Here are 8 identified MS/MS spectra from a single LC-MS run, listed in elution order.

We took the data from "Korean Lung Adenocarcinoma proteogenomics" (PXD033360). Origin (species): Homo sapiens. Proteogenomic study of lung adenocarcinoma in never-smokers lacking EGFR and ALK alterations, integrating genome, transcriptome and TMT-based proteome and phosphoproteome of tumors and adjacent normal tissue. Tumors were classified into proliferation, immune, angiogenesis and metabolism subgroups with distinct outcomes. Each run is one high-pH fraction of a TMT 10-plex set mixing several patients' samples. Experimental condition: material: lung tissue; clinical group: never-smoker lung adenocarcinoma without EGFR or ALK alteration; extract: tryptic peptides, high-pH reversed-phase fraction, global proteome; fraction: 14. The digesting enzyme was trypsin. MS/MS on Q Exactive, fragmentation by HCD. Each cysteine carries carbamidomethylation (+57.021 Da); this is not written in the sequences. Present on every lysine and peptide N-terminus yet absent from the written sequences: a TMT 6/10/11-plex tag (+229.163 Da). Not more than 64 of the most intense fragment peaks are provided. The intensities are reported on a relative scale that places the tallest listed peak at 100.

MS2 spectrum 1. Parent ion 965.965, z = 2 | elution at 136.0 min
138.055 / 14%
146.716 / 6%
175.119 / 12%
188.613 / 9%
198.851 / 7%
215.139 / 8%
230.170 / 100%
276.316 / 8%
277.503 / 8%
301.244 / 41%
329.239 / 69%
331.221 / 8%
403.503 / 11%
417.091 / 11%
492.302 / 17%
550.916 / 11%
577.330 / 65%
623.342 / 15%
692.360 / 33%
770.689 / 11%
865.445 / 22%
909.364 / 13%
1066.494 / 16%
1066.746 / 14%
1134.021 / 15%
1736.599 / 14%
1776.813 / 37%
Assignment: VYMNQVCDDTITSR
How sure: high
Annotation:
* 175.119 = y1
* 577.330 = y5
* 692.360 = y6
* 1066.494 = y9
* 329.239 = b1
* 492.302 = b2
* 623.342 = b3
* 865.445 = b5
* 301.244 = a1
* 215.139 = int TI
* 230.170 = tag ion

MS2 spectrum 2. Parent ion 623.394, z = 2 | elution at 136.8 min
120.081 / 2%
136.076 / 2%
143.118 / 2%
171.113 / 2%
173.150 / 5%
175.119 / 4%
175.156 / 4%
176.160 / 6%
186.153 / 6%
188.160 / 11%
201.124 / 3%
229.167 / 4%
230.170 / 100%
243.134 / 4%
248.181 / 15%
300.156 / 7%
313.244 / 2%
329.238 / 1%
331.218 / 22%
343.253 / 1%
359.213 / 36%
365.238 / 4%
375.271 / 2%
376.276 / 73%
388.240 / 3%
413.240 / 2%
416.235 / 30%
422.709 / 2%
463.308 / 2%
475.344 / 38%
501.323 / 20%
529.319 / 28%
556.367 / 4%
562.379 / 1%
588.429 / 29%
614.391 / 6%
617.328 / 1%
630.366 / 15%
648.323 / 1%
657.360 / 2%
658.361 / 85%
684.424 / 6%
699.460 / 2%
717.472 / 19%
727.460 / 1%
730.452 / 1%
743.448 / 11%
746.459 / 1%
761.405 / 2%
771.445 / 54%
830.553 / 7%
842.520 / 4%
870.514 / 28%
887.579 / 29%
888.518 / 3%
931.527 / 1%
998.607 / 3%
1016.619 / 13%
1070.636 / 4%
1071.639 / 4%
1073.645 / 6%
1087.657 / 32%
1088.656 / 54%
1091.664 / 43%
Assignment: EGLEIVK
How sure: high
Annotation:
* 376.276 = y1
* 475.344 = y2
* 588.429 = y3
* 717.472 = y4
* 830.553 = y5
* 887.579 = y6
* 359.213 = b1
* 416.235 = b2
* 529.319 = b3
* 658.361 = b4
* 771.445 = b5
* 870.514 = b6
* 699.460 = y4-H2O
* 331.218 = a1
* 388.240 = a2
* 501.323 = a3
* 630.366 = a4
* 743.448 = a5
* 842.520 = a6
* 614.391 = parent-H2O++
* 143.118 = int GL-CO
* 171.113 = int GL
* 243.134 = int LE
* 300.156 = int GLE
* 413.240 = int GLEI
* 230.170 = tag ion

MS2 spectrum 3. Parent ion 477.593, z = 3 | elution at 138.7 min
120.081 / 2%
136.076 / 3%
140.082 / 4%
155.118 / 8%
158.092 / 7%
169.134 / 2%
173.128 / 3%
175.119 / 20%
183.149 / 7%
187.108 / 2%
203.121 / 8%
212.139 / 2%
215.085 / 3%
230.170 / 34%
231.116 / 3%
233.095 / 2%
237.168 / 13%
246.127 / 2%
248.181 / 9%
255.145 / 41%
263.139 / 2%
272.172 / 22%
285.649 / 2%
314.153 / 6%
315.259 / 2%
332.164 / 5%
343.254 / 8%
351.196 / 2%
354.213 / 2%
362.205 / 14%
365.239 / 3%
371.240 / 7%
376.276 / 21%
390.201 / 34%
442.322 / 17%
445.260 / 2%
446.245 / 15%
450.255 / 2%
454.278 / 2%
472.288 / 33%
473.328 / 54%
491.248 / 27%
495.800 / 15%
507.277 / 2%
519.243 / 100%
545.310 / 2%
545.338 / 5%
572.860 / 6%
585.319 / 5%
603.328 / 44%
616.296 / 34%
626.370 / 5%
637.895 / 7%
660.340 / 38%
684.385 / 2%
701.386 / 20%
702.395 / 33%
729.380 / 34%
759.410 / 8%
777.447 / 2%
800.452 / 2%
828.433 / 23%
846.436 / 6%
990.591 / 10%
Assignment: CEPIVMTVPR
How sure: high
Annotation:
* 175.119 = y1
* 272.172 = y2
* 371.240 = y3
* 472.288 = y4
* 603.328 = y5
* 702.395 = y6
* 390.201 = b1
* 519.243 = b2
* 616.296 = b3
* 729.380 = b4
* 158.092 = y1-NH3
* 255.145 = y2-NH3
* 354.213 = y3-NH3
* 454.278 = y4-H2O
* 585.319 = y5-H2O
* 684.385 = y6-H2O
* 362.205 = a1
* 491.248 = a2
* 701.386 = a4
* 203.121 = int VM-CO
* 215.085 = int MT-H2O
* 231.116 = int VM
* 233.095 = int MT
* 314.153 = int VMT-H2O
* 332.164 = int VMT
* 230.170 = tag ion

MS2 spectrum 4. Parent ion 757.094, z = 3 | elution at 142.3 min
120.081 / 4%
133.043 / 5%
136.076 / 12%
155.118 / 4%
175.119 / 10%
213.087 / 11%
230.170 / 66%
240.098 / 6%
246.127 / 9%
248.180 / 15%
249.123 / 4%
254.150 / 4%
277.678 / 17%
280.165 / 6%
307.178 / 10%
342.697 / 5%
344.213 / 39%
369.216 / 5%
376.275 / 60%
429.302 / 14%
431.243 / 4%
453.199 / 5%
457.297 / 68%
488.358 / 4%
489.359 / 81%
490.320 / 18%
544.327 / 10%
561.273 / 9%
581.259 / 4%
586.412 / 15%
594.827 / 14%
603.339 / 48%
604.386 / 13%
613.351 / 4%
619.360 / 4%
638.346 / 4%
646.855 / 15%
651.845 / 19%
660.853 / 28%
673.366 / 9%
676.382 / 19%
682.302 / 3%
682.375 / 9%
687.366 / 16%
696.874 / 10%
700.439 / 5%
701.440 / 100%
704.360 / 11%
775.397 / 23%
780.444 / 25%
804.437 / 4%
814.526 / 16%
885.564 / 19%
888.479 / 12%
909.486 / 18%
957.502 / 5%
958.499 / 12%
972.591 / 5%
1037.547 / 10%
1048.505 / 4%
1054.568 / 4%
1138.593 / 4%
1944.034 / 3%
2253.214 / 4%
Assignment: NLPPEEQM[+15.9949]ISALPDIK
How sure: fairly high
Annotation:
* 376.275 = y1
* 489.359 = y2
* 604.386 = y3
* 701.440 = y4
* 814.526 = y5
* 885.564 = y6
* 972.591 = y7
* 344.213 = b1
* 457.297 = b2
* 780.444 = b5
* 909.486 = b6
* 1037.547 = b7
* 429.302 = a2
* 213.087 = int PD
* 369.216 = int SALP
* 453.199 = int PPEE
* 581.259 = int PPEEQ
* 230.170 = tag ion

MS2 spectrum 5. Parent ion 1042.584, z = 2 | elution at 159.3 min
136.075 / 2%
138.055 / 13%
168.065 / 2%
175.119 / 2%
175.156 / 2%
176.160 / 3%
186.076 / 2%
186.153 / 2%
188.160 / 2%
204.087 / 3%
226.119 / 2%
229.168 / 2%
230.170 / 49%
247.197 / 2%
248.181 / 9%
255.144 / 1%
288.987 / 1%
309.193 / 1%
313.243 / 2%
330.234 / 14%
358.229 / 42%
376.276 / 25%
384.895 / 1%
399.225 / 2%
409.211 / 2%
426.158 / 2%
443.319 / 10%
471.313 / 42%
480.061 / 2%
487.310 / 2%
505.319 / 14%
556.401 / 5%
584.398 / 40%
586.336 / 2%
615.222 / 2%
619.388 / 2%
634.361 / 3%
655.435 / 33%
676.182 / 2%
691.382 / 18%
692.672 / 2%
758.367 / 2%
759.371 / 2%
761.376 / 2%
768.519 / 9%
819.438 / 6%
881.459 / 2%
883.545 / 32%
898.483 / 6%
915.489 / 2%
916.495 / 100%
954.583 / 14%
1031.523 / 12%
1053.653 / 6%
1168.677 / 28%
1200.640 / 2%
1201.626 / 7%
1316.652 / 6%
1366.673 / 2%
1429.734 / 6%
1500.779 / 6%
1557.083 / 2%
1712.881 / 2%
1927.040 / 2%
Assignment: QLLALDAVDPQGEEK
How sure: high
Annotation:
* 376.276 = y1
* 505.319 = y2
* 634.361 = y3
* 691.382 = y4
* 819.438 = y5
* 916.495 = y6
* 1031.523 = y7
* 1201.626 = y9
* 1316.652 = y10
* 1429.734 = y11
* 1500.779 = y12
* 358.229 = b1
* 471.313 = b2
* 584.398 = b3
* 655.435 = b4
* 768.519 = b5
* 883.545 = b6
* 954.583 = b7
* 1053.653 = b8
* 1168.677 = b9
* 487.310 = y2-H2O
* 898.483 = y6-H2O
* 330.234 = a1
* 443.319 = a2
* 556.401 = a3
* 226.119 = int PQ
* 399.225 = int LDAV
* 230.170 = tag ion

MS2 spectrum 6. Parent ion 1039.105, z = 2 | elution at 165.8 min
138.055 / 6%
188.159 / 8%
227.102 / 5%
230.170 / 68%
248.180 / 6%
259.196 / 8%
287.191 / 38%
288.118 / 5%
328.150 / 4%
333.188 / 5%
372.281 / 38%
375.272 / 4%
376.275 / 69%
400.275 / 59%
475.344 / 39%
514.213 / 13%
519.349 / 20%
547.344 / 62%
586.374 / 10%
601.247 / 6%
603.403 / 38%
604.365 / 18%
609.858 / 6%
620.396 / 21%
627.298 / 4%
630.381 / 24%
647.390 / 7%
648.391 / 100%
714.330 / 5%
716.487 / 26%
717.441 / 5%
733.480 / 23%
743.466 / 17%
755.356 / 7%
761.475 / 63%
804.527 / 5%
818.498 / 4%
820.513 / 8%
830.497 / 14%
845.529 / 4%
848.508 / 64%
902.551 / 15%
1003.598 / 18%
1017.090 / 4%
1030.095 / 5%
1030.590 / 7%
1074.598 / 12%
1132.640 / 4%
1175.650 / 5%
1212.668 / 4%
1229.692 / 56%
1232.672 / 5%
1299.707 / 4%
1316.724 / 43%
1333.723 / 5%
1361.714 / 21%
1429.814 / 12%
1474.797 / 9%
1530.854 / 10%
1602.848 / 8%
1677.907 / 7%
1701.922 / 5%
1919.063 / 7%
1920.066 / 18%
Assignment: GLFTISPETGEIQVK
How sure: high
Annotation:
* 376.275 = y1
* 475.344 = y2
* 603.403 = y3
* 716.487 = y4
* 845.529 = y5
* 902.551 = y6
* 1003.598 = y7
* 1132.640 = y8
* 1229.692 = y9
* 1316.724 = y10
* 1429.814 = y11
* 1530.854 = y12
* 287.191 = b1
* 400.275 = b2
* 547.344 = b3
* 648.391 = b4
* 761.475 = b5
* 848.508 = b6
* 1074.598 = b8
* 1175.650 = b9
* 1232.672 = b10
* 1361.714 = b11
* 1474.797 = b12
* 1602.848 = b13
* 1701.922 = b14
* 586.374 = y3-NH3
* 1212.668 = y9-NH3
* 1299.707 = y10-NH3
* 630.381 = b4-H2O
* 743.466 = b5-H2O
* 830.497 = b6-H2O
* 259.196 = a1
* 372.281 = a2
* 519.349 = a3
* 620.396 = a4
* 733.480 = a5
* 820.513 = a6
* 1333.723 = a11
* 1030.095 = parent-H2O++
* 1030.590 = parent-NH3++
* 227.102 = int PE
* 288.118 = int ETG
* 328.150 = int PET
* 514.213 = int PETGE
* 627.298 = int PETGEI
* 230.170 = tag ion

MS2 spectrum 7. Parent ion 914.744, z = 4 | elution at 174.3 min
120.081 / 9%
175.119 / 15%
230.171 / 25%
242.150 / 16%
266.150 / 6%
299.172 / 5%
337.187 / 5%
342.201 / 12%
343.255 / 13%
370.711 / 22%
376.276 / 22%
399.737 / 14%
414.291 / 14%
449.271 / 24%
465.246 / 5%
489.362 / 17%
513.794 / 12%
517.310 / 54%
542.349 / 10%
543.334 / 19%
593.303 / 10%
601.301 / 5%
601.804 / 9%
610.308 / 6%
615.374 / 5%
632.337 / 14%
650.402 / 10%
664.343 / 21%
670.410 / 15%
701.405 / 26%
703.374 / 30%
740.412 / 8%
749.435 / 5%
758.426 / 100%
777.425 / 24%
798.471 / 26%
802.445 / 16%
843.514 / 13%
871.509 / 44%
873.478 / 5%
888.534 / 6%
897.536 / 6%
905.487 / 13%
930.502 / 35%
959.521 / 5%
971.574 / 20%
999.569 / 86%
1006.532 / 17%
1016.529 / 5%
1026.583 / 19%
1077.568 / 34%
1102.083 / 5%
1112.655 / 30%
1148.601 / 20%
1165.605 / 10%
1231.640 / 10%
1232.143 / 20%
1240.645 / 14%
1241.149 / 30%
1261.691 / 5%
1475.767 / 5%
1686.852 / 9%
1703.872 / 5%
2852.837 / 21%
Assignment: LAEGTGLQIPPAAQQALQM[+15.9949]SGSLAFGAVADLQTR
How sure: fairly high
Annotation:
* 175.119 = y1
* 517.310 = y4
* 632.337 = y5
* 703.374 = y6
* 802.445 = y7
* 873.478 = y8
* 930.502 = y9
* 1077.568 = y10
* 1148.601 = y11
* 1261.691 = y12
* 343.255 = b1
* 414.291 = b2
* 543.334 = b3
* 701.405 = b5
* 758.426 = b6
* 871.509 = b7
* 999.569 = b8
* 1112.655 = b9
* 1703.872 = y17-CH4SO
* 740.412 = b6-H2O
* 843.514 = a7
* 971.574 = a8
* 242.150 = int LQ
* 266.150 = int PPA
* 299.172 = int GLQ
* 337.187 = int PPAA
* 465.246 = int PPAAQ
* 593.303 = int PPAAQQ
* 120.081 = imm F
* 230.171 = tag ion

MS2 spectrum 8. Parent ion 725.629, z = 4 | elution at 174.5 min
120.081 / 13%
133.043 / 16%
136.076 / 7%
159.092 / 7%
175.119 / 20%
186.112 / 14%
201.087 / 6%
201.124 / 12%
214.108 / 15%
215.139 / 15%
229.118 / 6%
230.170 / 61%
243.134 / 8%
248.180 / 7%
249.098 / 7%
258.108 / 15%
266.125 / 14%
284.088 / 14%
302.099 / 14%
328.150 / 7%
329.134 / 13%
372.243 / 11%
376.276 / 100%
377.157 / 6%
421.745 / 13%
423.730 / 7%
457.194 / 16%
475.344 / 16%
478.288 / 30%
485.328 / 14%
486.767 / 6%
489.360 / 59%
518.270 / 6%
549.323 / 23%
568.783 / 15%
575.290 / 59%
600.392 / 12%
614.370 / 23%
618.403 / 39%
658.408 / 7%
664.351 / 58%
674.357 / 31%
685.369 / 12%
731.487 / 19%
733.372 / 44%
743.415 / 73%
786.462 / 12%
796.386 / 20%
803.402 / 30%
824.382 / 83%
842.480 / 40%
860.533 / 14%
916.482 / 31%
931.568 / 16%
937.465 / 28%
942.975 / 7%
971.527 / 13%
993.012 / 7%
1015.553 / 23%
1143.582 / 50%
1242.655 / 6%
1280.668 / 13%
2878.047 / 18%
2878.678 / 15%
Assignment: TFADCIQALLEQHQVLEVGGNTAR
How sure: high
Annotation:
* 175.119 = y1
* 518.270 = y5
* 575.290 = y6
* 674.357 = y7
* 803.402 = y8
* 916.482 = y9
* 1015.553 = y10
* 1280.668 = y12
* 478.288 = b2
* 549.323 = b3
* 664.351 = b4
* 824.382 = b5
* 937.465 = b6
* 942.975 = b14++
* 796.386 = a5
* 120.081 = imm F
* 133.043 = imm C(cam)
* 230.170 = tag ion
Likely interfering peptide: AALEEVEGDVAELELK (3+), giving b2 372.243, y1 376.276, b3 485.328, y2 489.360, b4 614.370, y3 618.403, y4 731.487, b5 743.415, b6 842.480, y5 860.533, y6 931.568, b7 971.527